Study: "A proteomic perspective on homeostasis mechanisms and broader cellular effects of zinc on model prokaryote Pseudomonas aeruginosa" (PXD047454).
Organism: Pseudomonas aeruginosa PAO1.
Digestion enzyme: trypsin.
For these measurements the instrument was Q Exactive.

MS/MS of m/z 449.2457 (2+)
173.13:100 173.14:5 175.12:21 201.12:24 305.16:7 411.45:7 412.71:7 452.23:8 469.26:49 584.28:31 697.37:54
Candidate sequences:
1. SLLDFFR | secure
Modifications: none; Elemental formula: C43H64N10O11; Theoretical neutral mass: 896.4756 Da; Precursor mass error: +1.4 ppm; Explained intensity: 94%; Protein: Cell division topological specificity factor (minE, Q9HYZ5); Protein positions: 2-8; Precursor neutral mass: 896.477 Da; Residues the ladder does not order: S1-L2
Matched peaks:
173.13  a2
697.37  y5
469.26  y3
584.28  y4
201.12  b2
175.12  y1
452.23  y3-NH3
305.16  y2-NH3